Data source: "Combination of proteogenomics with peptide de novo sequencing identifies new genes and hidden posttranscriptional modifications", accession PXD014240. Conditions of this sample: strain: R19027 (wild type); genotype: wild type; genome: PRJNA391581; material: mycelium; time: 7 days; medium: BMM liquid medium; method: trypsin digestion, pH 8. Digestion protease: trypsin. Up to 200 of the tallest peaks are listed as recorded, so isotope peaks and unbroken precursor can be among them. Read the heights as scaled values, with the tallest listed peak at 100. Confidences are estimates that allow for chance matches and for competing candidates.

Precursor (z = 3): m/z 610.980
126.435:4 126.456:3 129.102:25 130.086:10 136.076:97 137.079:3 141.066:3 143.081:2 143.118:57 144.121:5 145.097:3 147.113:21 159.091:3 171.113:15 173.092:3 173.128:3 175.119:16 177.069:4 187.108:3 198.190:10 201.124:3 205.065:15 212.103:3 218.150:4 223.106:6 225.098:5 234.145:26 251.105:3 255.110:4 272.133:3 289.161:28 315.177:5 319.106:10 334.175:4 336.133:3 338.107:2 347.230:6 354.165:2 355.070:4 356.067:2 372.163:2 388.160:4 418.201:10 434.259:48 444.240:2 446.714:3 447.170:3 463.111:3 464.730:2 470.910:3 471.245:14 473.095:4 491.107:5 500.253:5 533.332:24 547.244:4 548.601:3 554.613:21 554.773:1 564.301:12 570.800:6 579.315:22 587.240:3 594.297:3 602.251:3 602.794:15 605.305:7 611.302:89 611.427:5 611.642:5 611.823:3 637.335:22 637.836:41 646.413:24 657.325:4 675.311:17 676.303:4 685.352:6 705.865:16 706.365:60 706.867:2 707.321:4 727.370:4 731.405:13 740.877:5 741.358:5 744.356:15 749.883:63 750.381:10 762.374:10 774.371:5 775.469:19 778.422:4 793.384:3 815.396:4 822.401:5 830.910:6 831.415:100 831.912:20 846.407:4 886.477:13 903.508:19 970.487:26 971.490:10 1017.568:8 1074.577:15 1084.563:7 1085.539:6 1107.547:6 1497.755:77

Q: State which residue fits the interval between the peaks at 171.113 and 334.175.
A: Taking the difference yields 163.062, in agreement with tyrosine (Y), residue mass 163.063.

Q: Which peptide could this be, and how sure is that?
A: GLYSHFRPVVQEENR 99%

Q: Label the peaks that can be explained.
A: y1 = 175.119; y2 = 289.161; y3 = 418.201; y4 = 547.244; y5 = 675.311; y6 = 774.371; y8 = 970.487; y10++ = 637.335; y11++ = 705.865; y12 = 1497.755; y13++ = 830.910; b2 = 171.113; b3 = 334.175; y2-NH3 = 272.133; y13-NH3++ = 822.401; a2 = 143.118; precursor-NH3+++ = 605.305; int(YSH) = 388.160; immonium Y = 136.076; immonium Y M+1 = 137.079; a2 M+1 = 144.121; y8 M+1 = 971.490
Likely also present: M(+15.99)GNQELVSLSK (2+), giving y1 = 147.113; b2 = 205.065; y2 = 234.145; b3 = 319.106; y3 = 347.230; y4 = 434.259; y5 = 533.332; y6 = 646.413; y8 = 903.508; y10 = 1074.577